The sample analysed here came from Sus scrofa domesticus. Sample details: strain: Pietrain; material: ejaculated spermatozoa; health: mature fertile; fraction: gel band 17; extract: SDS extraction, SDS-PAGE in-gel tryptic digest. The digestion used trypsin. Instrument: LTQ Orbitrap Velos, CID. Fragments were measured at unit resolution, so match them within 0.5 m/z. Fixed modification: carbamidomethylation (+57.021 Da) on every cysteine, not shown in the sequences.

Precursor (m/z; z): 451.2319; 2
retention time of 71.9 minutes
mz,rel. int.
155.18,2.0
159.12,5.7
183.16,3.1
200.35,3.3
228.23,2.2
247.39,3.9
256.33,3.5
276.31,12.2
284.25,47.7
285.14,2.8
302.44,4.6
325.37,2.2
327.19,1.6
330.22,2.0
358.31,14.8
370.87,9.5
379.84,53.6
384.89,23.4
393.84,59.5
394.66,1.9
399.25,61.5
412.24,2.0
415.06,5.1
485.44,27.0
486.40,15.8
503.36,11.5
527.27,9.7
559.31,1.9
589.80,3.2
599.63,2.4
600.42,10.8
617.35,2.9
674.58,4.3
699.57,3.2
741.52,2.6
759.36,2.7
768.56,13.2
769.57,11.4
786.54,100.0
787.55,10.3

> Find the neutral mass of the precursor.
Applying (m/z − 1.00728) × 2 yields 900.449 Da.

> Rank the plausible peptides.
{"QVFQPWP": "very high"}

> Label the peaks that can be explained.
302.44	y2+
399.25	y3+
527.27	y4+
674.58	y5+
228.23	b2+
503.36	b4+
600.42	b5+
786.54	b6+
284.25	y2-H2O+
358.31	b3-NH3+
485.44	b4-H2O+
768.56	b6-H2O+
200.35	a2+
159.12	imm(W)
787.55	b6+ isotope